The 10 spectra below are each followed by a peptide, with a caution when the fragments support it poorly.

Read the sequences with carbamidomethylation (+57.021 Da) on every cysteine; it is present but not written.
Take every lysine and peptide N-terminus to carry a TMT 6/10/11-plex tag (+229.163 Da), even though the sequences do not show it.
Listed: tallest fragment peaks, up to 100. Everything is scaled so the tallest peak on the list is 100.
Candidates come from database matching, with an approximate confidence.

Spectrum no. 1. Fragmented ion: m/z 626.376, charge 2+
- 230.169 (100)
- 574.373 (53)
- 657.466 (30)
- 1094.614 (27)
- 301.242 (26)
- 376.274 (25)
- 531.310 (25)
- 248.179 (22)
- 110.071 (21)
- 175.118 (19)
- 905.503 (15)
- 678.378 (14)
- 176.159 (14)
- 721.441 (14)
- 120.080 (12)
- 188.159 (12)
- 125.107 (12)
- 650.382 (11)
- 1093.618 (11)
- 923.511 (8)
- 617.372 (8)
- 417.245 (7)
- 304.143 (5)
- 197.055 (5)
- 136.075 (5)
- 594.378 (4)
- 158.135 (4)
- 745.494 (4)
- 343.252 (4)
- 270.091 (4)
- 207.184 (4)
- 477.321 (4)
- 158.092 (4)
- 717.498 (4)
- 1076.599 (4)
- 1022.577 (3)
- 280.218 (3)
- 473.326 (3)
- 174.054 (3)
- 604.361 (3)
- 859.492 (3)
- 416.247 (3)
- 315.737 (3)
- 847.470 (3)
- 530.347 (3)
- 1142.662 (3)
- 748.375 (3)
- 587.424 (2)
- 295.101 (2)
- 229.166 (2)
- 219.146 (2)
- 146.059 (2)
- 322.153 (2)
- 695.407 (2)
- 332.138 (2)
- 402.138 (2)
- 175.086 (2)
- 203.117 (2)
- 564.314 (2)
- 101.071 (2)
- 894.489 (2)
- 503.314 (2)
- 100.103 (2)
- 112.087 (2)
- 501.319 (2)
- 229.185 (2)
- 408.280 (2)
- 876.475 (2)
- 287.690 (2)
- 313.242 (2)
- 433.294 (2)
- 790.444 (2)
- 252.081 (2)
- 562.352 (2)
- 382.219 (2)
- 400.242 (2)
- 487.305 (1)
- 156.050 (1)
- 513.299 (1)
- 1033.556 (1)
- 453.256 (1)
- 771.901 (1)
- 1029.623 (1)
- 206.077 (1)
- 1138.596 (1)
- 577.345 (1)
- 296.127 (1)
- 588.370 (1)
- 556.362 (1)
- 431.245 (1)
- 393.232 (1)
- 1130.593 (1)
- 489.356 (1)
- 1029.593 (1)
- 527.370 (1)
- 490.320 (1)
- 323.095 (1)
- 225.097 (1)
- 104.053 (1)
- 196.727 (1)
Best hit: no peptide assigned

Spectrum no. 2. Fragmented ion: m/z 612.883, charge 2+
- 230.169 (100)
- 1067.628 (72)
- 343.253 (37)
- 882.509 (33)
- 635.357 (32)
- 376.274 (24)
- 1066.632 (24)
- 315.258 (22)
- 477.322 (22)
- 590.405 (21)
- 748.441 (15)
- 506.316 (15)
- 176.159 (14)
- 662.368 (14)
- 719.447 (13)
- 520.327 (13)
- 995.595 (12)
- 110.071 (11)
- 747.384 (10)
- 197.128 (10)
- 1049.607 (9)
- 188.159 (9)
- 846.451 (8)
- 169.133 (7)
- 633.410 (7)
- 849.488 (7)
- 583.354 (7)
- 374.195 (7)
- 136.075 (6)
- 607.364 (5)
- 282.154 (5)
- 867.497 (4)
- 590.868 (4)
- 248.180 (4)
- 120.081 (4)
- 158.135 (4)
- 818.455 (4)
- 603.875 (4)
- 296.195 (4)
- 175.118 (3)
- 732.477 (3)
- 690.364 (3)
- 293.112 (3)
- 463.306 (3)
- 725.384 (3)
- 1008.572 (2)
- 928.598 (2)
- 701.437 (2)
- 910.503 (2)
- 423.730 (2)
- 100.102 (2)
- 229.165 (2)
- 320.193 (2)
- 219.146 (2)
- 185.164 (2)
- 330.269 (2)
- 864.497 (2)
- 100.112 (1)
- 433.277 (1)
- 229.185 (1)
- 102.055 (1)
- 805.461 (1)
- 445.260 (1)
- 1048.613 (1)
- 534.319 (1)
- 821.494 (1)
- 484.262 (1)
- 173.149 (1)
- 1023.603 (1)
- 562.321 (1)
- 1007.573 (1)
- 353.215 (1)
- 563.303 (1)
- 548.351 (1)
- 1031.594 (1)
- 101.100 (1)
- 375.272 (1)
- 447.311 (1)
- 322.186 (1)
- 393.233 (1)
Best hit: unassigned

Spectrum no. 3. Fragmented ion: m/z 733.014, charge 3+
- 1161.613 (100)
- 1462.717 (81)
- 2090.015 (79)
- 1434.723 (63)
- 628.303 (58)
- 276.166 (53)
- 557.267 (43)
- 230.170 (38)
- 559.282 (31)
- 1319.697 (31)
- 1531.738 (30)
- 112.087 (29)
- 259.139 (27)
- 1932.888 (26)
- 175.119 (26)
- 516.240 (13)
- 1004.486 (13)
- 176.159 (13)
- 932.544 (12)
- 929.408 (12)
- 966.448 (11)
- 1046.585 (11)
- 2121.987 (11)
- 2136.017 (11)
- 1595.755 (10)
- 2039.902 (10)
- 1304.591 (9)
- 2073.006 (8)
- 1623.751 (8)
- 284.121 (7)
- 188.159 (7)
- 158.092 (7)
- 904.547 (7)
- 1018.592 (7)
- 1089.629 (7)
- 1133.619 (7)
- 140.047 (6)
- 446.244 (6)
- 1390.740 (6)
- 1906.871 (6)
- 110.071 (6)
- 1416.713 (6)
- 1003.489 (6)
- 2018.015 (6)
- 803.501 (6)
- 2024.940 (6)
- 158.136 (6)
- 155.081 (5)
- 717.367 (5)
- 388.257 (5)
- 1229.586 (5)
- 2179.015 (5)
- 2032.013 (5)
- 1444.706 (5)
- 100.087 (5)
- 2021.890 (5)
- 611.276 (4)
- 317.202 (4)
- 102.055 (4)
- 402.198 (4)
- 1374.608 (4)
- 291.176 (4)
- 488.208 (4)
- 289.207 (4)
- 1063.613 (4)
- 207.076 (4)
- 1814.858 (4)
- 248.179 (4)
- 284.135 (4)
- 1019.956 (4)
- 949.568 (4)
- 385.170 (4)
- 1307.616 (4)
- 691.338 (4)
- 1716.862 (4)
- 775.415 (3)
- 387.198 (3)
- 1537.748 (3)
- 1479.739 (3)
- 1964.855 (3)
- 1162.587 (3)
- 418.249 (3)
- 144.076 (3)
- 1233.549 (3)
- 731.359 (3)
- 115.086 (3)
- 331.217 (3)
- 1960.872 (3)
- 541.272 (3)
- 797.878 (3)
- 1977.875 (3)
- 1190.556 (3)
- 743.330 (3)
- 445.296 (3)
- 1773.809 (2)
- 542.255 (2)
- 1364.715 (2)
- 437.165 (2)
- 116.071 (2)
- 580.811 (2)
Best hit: no confident match

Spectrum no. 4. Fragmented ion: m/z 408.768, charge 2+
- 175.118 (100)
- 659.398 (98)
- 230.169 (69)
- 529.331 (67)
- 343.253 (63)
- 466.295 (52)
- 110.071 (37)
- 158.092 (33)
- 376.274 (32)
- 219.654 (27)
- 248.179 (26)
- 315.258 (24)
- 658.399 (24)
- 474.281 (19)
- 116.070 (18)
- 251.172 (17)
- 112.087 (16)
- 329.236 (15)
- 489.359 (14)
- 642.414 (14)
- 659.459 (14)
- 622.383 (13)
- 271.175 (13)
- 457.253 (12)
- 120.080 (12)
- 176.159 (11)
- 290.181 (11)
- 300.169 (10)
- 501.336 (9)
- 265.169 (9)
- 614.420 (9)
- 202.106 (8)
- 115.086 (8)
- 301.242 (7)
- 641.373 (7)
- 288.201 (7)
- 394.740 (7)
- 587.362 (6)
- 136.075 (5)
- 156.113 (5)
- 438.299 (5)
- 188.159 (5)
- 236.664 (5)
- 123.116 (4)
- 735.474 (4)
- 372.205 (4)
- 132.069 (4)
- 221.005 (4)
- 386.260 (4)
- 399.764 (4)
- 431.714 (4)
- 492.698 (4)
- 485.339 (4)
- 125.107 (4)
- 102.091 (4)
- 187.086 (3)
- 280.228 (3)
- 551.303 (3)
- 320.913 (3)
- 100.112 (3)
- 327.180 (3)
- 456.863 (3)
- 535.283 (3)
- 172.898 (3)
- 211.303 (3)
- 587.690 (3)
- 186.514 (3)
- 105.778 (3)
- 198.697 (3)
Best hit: unidentified

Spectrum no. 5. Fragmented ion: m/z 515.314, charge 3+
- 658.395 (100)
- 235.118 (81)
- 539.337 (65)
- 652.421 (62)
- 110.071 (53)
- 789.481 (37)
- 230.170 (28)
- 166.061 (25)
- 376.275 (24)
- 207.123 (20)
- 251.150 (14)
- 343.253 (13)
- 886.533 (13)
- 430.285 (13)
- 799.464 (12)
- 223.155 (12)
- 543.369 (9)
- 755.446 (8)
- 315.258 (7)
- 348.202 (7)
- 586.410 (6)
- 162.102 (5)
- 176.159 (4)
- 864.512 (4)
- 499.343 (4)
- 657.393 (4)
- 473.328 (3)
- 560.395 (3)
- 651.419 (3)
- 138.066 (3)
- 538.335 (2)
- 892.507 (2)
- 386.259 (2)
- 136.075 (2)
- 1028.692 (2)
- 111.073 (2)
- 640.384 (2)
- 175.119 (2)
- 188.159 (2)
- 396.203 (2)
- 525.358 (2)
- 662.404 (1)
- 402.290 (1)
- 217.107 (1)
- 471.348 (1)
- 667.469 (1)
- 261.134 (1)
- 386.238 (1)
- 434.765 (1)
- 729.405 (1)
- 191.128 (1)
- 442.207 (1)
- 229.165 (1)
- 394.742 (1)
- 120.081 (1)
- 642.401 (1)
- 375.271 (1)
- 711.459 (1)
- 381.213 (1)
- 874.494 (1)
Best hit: LSLDPHLYK (high, 99%)
Interpreted peaks: 376.275 y1, 539.337 y2, 652.421 y3, 789.481 y4, 886.533 y5, 343.253 b1, 430.285 b2, 543.369 b3, 658.395 b4, 755.446 b5, 892.507 b6, 525.358 b3-18, 640.384 b4-18, 874.494 b6-18, 315.258 a1, 402.290 a2, 864.512 a6, 207.123 PH-28 internal, 223.155 HL-28 internal, 235.118 PH internal, 251.150 HL internal, 348.202 PHL internal, 110.071 imm. H, 136.075 imm. Y, 230.170 whole tag, 111.073 imm. H iso1

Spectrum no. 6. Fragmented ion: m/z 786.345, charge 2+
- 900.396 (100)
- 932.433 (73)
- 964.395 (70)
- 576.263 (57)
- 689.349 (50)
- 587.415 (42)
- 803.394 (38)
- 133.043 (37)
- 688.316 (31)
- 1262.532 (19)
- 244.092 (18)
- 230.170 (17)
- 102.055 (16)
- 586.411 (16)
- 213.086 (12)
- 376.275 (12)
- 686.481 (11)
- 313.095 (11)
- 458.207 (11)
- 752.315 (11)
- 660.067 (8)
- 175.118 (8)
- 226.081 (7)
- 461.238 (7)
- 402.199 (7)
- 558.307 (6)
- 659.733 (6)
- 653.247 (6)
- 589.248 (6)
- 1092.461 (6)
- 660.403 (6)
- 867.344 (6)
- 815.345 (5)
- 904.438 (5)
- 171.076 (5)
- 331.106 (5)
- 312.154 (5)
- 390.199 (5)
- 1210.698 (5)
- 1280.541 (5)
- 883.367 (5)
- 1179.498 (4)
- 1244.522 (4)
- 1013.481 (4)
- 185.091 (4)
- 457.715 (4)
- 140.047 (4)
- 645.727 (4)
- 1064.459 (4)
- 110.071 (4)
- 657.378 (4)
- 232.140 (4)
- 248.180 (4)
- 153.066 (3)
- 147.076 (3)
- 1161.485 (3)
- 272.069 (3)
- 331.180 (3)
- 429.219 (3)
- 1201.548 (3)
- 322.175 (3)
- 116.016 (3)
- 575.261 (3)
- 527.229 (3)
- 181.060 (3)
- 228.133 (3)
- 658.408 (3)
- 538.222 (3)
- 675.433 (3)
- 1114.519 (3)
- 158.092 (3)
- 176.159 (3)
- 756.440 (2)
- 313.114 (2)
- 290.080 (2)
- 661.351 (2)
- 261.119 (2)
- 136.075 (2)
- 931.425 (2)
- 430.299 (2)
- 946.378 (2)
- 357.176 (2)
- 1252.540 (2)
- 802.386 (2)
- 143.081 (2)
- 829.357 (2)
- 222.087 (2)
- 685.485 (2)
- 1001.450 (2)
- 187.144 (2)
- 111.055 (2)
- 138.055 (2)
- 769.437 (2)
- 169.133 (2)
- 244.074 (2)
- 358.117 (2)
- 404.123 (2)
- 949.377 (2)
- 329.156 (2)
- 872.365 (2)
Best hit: none found

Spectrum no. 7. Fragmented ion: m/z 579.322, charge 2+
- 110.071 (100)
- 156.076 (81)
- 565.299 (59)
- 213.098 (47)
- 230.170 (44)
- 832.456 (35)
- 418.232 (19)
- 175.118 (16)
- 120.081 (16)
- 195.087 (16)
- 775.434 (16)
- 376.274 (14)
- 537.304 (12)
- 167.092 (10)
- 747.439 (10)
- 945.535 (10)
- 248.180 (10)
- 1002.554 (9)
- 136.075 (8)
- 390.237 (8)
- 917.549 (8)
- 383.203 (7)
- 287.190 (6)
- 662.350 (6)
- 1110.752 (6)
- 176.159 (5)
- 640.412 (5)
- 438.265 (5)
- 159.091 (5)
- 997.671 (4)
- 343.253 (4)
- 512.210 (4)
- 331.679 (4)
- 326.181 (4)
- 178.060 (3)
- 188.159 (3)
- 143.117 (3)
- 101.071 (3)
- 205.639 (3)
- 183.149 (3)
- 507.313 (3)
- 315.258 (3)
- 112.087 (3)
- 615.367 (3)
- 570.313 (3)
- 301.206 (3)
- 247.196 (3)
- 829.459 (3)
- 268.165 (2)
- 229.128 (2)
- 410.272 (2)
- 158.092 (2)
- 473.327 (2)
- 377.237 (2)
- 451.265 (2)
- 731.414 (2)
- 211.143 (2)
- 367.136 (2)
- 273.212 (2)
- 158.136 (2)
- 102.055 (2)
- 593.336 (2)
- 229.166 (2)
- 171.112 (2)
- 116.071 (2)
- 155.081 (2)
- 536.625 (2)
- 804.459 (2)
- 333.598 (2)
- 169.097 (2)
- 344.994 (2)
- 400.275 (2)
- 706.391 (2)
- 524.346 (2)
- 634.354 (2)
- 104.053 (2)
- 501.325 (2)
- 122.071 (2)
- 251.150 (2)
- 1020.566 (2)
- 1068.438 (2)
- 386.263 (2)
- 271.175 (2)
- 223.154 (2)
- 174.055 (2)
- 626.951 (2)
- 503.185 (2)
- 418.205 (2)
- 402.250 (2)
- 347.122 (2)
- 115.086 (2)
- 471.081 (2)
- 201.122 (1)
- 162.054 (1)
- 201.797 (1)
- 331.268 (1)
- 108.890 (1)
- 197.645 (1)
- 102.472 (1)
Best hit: not identified

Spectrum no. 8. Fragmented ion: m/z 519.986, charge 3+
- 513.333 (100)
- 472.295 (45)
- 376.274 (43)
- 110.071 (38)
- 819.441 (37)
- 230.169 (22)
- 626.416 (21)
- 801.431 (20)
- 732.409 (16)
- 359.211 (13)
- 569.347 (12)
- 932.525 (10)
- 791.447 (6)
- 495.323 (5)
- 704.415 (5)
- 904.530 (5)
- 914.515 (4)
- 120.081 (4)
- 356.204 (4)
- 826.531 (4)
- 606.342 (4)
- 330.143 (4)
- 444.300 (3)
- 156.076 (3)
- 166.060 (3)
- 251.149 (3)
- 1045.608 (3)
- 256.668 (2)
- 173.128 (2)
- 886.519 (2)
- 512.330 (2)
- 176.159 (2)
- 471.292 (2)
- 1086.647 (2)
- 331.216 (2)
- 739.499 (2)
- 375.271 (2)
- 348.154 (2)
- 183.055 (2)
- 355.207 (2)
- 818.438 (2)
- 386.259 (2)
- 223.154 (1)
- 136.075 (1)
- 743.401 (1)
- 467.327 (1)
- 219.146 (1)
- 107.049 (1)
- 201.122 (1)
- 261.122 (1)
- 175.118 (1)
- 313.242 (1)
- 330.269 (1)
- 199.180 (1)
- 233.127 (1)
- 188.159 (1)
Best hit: ISPYEILHK (low, 40%)
Interpreted peaks: 376.274 y1, 513.333 y2, 626.416 y3, 739.499 y4, 819.441 b5, 932.525 b6, 1045.608 b7, 495.323 y2-18, 801.431 b5-18, 914.515 b6-18, 791.447 a5, 904.530 a6, 223.154 LH-28 internal, 233.127 PY-28 internal, 251.149 LH internal, 261.122 PY internal, 330.143 SPY-18 internal, 348.154 SPY internal, 110.071 imm. H, 136.075 imm. Y, 230.169 whole tag

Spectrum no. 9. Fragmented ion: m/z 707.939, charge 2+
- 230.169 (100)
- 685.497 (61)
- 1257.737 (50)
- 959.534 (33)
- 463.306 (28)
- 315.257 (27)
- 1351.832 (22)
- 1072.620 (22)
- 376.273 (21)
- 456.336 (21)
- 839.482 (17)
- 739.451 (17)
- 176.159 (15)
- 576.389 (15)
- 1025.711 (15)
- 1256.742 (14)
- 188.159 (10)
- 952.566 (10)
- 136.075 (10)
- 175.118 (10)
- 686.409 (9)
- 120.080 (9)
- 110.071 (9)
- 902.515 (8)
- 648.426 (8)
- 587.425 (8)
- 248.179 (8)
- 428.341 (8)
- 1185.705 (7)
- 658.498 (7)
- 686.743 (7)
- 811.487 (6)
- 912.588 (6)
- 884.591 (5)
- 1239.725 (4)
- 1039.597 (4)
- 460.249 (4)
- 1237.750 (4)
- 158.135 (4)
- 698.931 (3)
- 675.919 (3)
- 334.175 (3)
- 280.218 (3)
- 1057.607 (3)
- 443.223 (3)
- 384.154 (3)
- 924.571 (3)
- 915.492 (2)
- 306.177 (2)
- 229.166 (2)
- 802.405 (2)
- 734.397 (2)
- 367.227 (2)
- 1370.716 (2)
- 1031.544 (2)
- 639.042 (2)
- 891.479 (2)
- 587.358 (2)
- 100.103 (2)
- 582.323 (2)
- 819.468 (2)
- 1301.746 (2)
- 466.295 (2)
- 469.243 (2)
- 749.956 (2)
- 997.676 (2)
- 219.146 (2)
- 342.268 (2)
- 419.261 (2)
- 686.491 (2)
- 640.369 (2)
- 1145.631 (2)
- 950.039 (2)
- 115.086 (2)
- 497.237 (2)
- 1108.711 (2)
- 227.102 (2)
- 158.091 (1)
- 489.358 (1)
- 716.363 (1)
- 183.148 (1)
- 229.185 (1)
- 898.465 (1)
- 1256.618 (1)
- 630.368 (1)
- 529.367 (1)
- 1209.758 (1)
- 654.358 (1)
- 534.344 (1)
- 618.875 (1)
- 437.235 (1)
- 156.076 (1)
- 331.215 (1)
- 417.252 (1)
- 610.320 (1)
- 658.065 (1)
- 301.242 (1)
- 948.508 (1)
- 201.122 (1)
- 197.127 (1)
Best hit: LIGYYISK (high, 98%)
Interpreted peaks: 376.273 y1, 463.306 y2, 576.389 y3, 739.451 y4, 902.515 y5, 959.534 y6, 1072.620 y7, 456.336 b2, 839.482 b5, 952.566 b6, 1039.597 b7, 315.257 a1, 428.341 a2, 811.487 a5, 924.571 a6, 698.931 prec-18(2+), 334.175 IGY internal, 384.154 GYY internal, 497.237 IGYY internal, 136.075 imm. Y, 230.169 whole tag

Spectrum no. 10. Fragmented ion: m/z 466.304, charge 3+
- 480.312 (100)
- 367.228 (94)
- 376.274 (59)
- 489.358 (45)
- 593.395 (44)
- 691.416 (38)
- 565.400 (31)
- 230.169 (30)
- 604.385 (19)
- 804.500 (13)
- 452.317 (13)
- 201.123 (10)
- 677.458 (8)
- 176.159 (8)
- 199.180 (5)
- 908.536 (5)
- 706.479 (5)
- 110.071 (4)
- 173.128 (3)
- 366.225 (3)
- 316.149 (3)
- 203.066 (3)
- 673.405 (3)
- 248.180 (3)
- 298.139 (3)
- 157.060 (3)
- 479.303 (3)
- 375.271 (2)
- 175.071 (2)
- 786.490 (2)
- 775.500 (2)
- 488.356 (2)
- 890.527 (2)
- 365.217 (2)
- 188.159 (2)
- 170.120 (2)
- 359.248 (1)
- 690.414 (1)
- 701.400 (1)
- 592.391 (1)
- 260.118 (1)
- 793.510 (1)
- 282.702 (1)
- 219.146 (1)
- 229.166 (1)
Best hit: HIILSDIK (high, 98%)
Interpreted peaks: 376.274 y1, 489.358 y2, 604.385 y3, 691.416 y4, 804.500 y5, 367.228 b1, 480.312 b2, 593.395 b3, 706.479 b4, 793.510 b5, 908.536 b6, 359.248 y1-17, 673.405 y4-18, 786.490 y5-18, 775.500 b5-18, 890.527 b6-18, 452.317 a2, 565.400 a3, 173.128 LS-28 internal, 175.071 SD-28 internal, 201.123 LS internal, 203.066 SD internal, 298.139 LSD-18 internal, 316.149 LSD internal, 110.071 imm. H, 230.169 whole tag

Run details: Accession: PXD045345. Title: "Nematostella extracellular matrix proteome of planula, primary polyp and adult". Sample from Nematostella vectensis. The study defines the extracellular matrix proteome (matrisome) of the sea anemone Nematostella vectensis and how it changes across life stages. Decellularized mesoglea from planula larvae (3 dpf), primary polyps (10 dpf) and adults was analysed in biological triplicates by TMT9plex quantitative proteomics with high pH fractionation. The digest was prepared with trypsin. Tandem mass spectra were obtained on Q Exactive.